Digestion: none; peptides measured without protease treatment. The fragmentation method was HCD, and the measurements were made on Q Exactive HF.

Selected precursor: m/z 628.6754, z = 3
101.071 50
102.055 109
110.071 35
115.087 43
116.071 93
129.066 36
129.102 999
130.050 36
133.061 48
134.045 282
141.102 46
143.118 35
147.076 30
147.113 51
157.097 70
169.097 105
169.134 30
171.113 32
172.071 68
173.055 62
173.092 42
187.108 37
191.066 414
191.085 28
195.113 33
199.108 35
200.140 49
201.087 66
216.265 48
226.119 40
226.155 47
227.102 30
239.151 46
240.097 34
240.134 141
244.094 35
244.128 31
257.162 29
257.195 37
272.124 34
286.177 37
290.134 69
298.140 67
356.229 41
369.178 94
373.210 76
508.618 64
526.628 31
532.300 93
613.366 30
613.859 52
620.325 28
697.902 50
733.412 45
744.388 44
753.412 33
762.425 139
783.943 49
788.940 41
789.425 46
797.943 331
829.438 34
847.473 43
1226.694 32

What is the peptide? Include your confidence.
KQVKKEVKEEPAEAVGD
Conf.: 0.99

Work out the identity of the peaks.
y2 = 191.066, b14^2 = 797.943, y1 = 134.045, b2-17 = 240.134, b13^2 = 762.425, immonium E = 102.055, internal-PAEA = 369.178, y3 = 290.134, internal-EPA = 298.140, y2-18 = 173.055, b10^2 = 613.859, b12^2 = 697.902, immonium Q = 101.071, b14-17^2 = 789.425, b2-18 = 239.151, b15^2 = 847.473, b14-18^2 = 788.940, b3 = 356.229, y3-18 = 272.124, b13-18^2 = 753.412, b10 = 1226.694, b2 = 257.162

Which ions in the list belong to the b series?
b2, b3, b10, b12, b13, b14 and b15.